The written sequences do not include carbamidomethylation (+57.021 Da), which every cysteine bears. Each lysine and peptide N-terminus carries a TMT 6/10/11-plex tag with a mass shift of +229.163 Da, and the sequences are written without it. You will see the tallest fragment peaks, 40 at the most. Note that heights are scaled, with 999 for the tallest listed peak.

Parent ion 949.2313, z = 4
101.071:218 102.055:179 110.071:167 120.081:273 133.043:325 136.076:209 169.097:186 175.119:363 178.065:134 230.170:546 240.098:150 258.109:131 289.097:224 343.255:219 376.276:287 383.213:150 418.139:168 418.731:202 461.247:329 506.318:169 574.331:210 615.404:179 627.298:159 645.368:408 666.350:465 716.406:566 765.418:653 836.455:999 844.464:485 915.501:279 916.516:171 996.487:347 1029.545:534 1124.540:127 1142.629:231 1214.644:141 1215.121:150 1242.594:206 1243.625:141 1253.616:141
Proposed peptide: IYCVACQELDSDVDKDNPALNAQAALSQAR, 0.99
Theoretical neutral mass: 3792.8817 Da; Intensity explained: 80%; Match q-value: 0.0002; Protein match: Mammary tumor virus receptor 2, isoform CRA_a (Znrd2, A6HZ96); Location: 68-97; Taxon: Rattus norvegicus; Observed mass: 3792.896 Da; Order not shown by the fragments: E8-N17, P18-A19, S27-A29
Matched peaks:
* 101.071 = Q immonium
* 102.055 = E immonium
* 133.043 = C(cam) immonium
* 136.076 = Y immonium
* 169.097 = internal PA
* 175.119 = y1
* 230.170 = intact tag
* 240.098 = internal QE-H2O
* 258.109 = internal QE
* 289.097 = internal CQ
* 343.255 = b1
* 418.139 = internal CQE
* 461.247 = y4
* 506.318 = b2
* 574.331 = y5
* 645.368 = y6
* 666.350 = b3
* 716.406 = y7
* 765.418 = b4
* 836.455 = b5
* 844.464 = y8
* 915.501 = y9
* 996.487 = b6
* 1029.545 = y10
* 1124.540 = b7
* 1142.629 = y11
* 1242.594 = b17 2+

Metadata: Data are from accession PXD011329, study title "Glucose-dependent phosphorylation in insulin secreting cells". The material is from Rattus norvegicus. Experimental condition: strain: INS-1E; material: cell lysate; medium: Krebs-Ringer bicarbonate HEPES buffer; extract: TiO2 phosphopeptide-enriched; multiplexed conditions: high glucose 16.7 mM and low glucose 2.5 mM at 5, 30 and 60 min. Protein digestion was performed with trypsin. Instrument | LTQ Orbitrap Elite.